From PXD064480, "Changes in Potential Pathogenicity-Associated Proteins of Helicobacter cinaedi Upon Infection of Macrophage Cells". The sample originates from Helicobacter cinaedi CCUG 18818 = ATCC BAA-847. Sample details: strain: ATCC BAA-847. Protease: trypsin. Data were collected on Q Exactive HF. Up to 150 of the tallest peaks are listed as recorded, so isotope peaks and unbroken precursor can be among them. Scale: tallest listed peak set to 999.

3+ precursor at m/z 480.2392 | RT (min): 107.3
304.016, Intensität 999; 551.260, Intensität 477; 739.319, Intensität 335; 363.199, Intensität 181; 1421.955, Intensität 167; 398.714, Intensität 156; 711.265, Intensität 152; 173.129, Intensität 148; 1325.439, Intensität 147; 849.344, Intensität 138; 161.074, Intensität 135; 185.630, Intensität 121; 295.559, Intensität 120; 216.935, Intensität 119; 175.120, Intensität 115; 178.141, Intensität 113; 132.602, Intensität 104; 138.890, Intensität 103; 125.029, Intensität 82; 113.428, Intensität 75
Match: DSTLVAIGMGMTSR
Est. probability: 90%
Modifications: none
Calculated monoisotopic mass: 1437.6956 Da
Bond coverage: 4 of 13
From protein: Bifunctional purine biosynthesis protein PurH (purH, A0AAI8QHP0)
Protein's organism: Helicobacter cinaedi
Observed mass: 1437.696 Da
Peak assignments: 175.12 y1; 363.20 y3; 551.26 y5; 739.32 y7